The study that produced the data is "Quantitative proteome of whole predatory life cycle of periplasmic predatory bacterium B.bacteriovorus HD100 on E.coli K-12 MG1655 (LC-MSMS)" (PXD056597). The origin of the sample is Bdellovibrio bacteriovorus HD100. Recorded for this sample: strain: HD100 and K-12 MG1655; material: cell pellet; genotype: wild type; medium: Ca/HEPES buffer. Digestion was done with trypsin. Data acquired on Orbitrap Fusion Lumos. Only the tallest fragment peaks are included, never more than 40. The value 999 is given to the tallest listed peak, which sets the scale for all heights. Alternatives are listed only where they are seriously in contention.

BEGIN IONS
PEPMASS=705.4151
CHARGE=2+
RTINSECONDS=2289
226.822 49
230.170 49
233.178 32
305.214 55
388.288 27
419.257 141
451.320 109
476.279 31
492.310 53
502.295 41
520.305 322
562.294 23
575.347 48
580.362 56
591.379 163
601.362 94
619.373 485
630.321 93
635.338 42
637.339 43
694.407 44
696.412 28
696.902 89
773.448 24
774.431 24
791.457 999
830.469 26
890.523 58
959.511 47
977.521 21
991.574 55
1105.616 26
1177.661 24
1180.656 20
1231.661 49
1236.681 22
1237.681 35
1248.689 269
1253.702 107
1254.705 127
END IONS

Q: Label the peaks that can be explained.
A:
ion	m/z
y1 +K(tmtpro)	451.320
y2 +E	580.362
y3 +N	694.407
y4 +P	791.457
y5 +V	890.523
y6 +T	991.574
b1 +(tmtpro)-N	419.257
b2 +T	520.305
b3 +V	619.373
b5 +PN	830.469
b6 +E	959.511
y4-H2O	773.448
y4-NH3	774.431
b2-H2O	502.295
b3-H2O	601.362
a2	492.310
a3	591.379
prec-H2O^2+	696.412
prec-NH3^2+	696.902
whole tag	305.214

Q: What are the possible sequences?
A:
1) (tmtpro)-NTVPNEK(tmtpro) - very high